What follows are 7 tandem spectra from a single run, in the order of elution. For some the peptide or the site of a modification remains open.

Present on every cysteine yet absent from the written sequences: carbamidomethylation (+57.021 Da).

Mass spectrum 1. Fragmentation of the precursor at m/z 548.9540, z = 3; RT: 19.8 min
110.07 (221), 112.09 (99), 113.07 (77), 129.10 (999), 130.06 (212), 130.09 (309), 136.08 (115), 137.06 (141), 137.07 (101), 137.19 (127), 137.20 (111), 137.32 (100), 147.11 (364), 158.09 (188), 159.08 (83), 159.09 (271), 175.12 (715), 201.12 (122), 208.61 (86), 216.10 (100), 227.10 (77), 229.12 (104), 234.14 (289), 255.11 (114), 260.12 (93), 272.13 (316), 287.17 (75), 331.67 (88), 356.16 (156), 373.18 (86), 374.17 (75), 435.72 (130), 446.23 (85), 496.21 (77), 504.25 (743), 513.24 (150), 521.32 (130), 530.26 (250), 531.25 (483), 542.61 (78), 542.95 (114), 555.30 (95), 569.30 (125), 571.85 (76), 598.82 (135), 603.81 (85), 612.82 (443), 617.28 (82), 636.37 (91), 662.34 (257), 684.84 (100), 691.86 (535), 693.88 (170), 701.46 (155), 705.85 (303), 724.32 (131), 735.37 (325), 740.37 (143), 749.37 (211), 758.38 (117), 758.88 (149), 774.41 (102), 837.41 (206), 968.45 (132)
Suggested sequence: CRVGGSPRPAVSWSK with an M+1 precursor
Certainty: confident
Could also be: none found
Calculated monoisotopic mass: 1642.8362 Da
Intensity explained: 35%
From protein: Obscurin (OBSCN, Q5VST9)
Precursor neutral mass: 1643.840 Da (M+1 peak)
Ions assigned: y1 (147.11), y2 (234.14), y7 (774.41), b3++ (208.61), b6 (617.28), b8++ (435.72), b11++ (569.30), b12++ (612.82), b13++ (705.85), b14++ (749.37), y1-H2O (129.10), y1-NH3 (130.09), b12-H2O++ (603.81), b14-H2O++ (740.37), precursor-H2O+++ (542.61), int PRPAV (521.32), imm R-NH3 (112.09), imm W (159.09), precursor-H2O+++ isotope (542.95)

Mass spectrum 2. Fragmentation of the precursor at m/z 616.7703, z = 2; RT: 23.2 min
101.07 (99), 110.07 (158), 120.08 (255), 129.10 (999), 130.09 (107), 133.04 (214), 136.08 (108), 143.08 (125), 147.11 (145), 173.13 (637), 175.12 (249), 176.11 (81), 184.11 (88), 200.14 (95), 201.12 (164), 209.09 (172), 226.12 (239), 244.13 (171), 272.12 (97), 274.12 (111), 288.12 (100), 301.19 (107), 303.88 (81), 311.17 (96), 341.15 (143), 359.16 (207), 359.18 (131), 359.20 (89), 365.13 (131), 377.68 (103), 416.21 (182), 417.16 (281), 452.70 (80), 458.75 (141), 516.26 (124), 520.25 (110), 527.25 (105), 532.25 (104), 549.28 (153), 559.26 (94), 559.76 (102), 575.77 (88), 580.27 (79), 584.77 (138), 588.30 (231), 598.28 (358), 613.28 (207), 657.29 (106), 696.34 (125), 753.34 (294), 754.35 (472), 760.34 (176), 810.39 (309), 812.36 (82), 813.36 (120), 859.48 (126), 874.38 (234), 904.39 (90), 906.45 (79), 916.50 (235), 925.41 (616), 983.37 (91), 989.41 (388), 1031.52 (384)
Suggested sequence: DKDNFW[Trp->Kynurenin]M[Oxidation]TR
Certainty: probable
Could also be: none found
Calculated monoisotopic mass: 1231.5292 Da
Intensity explained: 32%
From protein: Actin-related protein 2 (ACTR2, P61160)
Precursor neutral mass: 1231.526 Da
Ions assigned: y1 (175.12), y4 (613.28), y5 (760.34), y6 (874.38), y7 (989.41), y8++ (559.26), b2 (244.13), b3 (359.16), y3-CH4SO (359.20), y4-CH4SO (549.28), y5-CH4SO (696.34), y6-CH4SO (810.39), y7-CH4SO (925.41), b2-H2O (226.12), b3-H2O (341.15), precursor-CH4SO++ (584.77), imm F (120.08), y8++ isotope (559.76)

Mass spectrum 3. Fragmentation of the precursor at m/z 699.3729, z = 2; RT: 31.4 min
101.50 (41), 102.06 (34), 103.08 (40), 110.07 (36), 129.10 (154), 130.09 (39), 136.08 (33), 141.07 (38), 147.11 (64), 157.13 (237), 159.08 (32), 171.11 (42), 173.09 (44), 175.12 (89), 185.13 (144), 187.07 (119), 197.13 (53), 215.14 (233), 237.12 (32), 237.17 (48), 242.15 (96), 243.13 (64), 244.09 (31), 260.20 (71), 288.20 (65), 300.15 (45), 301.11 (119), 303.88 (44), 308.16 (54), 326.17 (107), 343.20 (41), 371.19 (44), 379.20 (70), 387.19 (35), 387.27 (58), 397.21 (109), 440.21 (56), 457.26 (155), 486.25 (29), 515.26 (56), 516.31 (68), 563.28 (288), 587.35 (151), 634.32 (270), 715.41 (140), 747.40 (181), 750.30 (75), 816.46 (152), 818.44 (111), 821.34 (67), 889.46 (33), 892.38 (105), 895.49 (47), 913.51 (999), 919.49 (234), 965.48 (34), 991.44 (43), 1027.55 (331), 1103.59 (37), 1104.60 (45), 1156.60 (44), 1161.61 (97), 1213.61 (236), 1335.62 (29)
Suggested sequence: ALGQ[Deamidated]NPTQAEVLR
Certainty: confident
Could also be: none found
Calculated monoisotopic mass: 1396.7310 Da
Intensity explained: 52%
From protein: Myosin light chain 3 (MYL3, P08590)
Precursor neutral mass: 1396.731 Da
Ions assigned: y1 (175.12), y2 (288.20), y3 (387.27), y4 (516.31), y5 (587.35), y6 (715.41), y7 (816.46), y8 (913.51), y8++ (457.26), y9 (1027.55), y10 (1156.60), y11 (1213.61), b2 (185.13), b3 (242.15), b4 (371.19), y8-H2O (895.49), a2 (157.13), a4 (343.20), int GQ[Deamidated]-CO (159.08), int LG (171.11), int GQ[Deamidated] (187.07), int Q[Deamidated]N (244.09), int LGQ[Deamidated] (300.15), int GQ[Deamidated]N (301.11), imm E (102.06)

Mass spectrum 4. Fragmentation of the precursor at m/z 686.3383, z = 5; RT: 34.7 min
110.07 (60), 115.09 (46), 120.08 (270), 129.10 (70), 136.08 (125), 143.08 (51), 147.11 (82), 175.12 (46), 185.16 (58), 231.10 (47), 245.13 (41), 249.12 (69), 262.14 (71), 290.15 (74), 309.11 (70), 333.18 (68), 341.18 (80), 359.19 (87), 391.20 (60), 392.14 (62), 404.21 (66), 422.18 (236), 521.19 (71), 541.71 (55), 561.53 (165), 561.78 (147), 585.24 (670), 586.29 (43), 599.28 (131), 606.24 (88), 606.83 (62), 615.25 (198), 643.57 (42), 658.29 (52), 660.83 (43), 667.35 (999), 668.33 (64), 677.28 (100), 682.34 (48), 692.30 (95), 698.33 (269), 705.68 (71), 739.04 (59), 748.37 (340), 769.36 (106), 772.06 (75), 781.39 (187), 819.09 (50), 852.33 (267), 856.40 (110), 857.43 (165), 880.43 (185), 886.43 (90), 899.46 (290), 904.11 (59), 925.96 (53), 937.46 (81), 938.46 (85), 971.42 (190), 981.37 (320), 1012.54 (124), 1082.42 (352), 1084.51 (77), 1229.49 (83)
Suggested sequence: SKRHETASQGDTHTLTVHGAQVLDSAIYSCR with an M+2 precursor
Certainty: probable
Could also be: none found
Calculated monoisotopic mass: 3424.6542 Da
Intensity explained: 37%
From protein: Obscurin (OBSCN, Q5VST9)
Precursor neutral mass: 3426.655 Da (M+2 peak)
Ions assigned: y1 (175.12), y3 (422.18), y4 (585.24), y5 (698.33), y6 (769.36), y7 (856.40), y8 (971.42), y9 (1084.51), b11++ (599.28), b20+++ (705.68), b21+++ (748.37), b22+++ (781.39), b23+++ (819.09), b24+++ (857.43), b25+++ (886.43), b8-NH3 (880.43), precursor-H2O^5 (682.34), imm H (110.07), imm Y (136.08)

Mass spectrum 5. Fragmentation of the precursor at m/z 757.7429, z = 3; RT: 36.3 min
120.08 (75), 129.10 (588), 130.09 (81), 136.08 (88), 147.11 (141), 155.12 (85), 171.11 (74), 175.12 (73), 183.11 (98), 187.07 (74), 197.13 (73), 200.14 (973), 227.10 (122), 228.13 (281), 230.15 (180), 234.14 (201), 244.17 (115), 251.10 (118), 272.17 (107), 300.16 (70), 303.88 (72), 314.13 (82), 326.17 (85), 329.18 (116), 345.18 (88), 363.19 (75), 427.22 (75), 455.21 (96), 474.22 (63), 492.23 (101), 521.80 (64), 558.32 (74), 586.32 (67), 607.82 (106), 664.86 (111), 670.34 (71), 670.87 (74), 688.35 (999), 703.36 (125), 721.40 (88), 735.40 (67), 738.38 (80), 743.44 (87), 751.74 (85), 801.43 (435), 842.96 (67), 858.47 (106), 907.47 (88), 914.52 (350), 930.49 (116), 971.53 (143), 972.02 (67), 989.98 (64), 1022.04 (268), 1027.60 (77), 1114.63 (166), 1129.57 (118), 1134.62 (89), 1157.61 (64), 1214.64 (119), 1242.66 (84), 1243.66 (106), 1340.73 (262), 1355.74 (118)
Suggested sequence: NITKESEKPESIILPVEESK with an M+1 precursor
Certainty: confident
Could also be: none found
Calculated monoisotopic mass: 2269.2053 Da
Intensity explained: 71%
From protein: Cardiomyopathy-associated protein 5 (CMYA5, Q8N3K9)
Precursor neutral mass: 2270.207 Da (M+1 peak)
Ions assigned: y1 (147.11), y2 (234.14), y3 (363.19), y4 (492.23), y6 (688.35), y7 (801.43), y8 (914.52), y9 (1027.60), y10 (1114.63), y12 (1340.73), y12++ (670.87), y15++ (842.96), y16++ (907.47), y18++ (1022.04), b2 (228.13), b3 (329.18), b5 (586.32), b8 (930.49), b13++ (735.40), y1-H2O (129.10), y1-NH3 (130.09), y3-H2O (345.18), y4-H2O (474.22), y6-H2O (670.34), a2 (200.14), a5 (558.32), precursor-NH3+++ (751.74), int PV (197.13), int PE (227.10), int TK (230.15), int PES (314.13), int PVE (326.17), int PESI (427.22), int PVEE (455.21)

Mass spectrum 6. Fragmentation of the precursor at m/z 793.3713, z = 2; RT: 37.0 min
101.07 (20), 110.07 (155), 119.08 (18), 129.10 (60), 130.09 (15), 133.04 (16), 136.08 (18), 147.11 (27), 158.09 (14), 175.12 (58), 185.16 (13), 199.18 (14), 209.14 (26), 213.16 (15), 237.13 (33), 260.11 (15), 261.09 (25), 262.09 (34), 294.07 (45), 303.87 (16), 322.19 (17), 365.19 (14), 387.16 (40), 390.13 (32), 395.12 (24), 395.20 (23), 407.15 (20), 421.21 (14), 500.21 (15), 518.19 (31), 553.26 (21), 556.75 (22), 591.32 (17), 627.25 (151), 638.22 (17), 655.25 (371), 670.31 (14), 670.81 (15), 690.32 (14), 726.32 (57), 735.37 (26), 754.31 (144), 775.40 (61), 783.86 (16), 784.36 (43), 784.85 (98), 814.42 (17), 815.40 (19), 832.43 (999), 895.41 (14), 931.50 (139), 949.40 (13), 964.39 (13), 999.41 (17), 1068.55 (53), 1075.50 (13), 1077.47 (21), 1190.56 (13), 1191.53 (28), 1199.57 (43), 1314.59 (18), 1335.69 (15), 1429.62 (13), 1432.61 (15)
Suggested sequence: YNEQ[Ammonia-loss]HVPGSPFTAR
Certainty: unlikely
Could also be: YN[Ammonia-loss]EQHVPGSPFTAR - unlikely
Localization is not certain.
Precursor neutral mass: 1584.728 Da
Ions assigned (top candidate): y1 (175.12), y5 (591.32), y7 (735.37), y8 (832.43), y9 (931.50), y10 (1068.55), b3 (407.15), b4 (518.19), b5 (655.25), b6 (754.31), y1-NH3 (158.09), y8-H2O (814.42), y8-NH3 (815.40), b2-NH3 (261.09), b3-NH3 (390.13), b5-NH3 (638.22), a5 (627.25), a6 (726.32), precursor-NH3++ (784.85), int HV-CO (209.14), int HV (237.13), imm H (110.07), imm Y (136.08)

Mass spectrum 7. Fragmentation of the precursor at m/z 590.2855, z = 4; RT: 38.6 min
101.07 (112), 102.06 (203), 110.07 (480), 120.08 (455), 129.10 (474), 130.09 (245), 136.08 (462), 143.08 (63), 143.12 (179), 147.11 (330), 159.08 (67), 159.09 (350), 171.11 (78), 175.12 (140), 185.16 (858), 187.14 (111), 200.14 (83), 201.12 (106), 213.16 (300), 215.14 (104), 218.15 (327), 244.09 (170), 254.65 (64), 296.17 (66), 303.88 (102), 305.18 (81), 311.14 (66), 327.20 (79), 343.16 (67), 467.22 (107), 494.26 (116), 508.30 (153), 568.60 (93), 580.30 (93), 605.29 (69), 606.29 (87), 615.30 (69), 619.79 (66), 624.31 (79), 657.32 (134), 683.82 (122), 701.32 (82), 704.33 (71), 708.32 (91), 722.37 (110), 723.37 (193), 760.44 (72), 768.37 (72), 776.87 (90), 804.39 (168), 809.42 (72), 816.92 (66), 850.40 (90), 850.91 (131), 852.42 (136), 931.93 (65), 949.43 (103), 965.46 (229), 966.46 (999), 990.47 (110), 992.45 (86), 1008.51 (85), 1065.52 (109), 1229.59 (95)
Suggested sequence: TIRHTAEYQEHWFYFEAK with an M+2 precursor
Certainty: confident
Could also be: none found
Calculated monoisotopic mass: 2355.1073 Da
Intensity explained: 52%
From protein: Inactive ADP-ribosyltransferase ARH2 (ADPRHL1, Q8NDY3)
Precursor neutral mass: 2357.113 Da (M+2 peak)
Ions assigned: y1 (147.11), y2 (218.15), y4 (494.26), y5 (657.32), y6 (804.39), y7 (990.47), b2 (215.14), b4 (508.30), b4++ (254.65), b5++ (305.18), b7 (809.42), b10 (1229.59), b10++ (615.30), b11++ (683.82), b12++ (776.87), b13++ (850.40), b14++ (931.93), y1-H2O (129.10), y1-NH3 (130.09), y2-H2O (200.14), y2-NH3 (201.12), b5-H2O++ (296.17), b10-H2O++ (606.29), a2 (187.14), int FY (311.14), imm Q (101.07), imm E (102.06), imm H (110.07), imm F (120.08), imm Y (136.08), imm W (159.09), b13++ isotope (850.91)

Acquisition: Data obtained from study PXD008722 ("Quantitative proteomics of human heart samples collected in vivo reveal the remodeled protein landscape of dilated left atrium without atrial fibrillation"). The sample was taken from Homo sapiens. The sample: material: right atrium biopsy; clinical group: mitral valve regurgitation; fraction: 11. Digestion enzyme: trypsin. Fragment spectra were generated by HCD and measured on Q Exactive.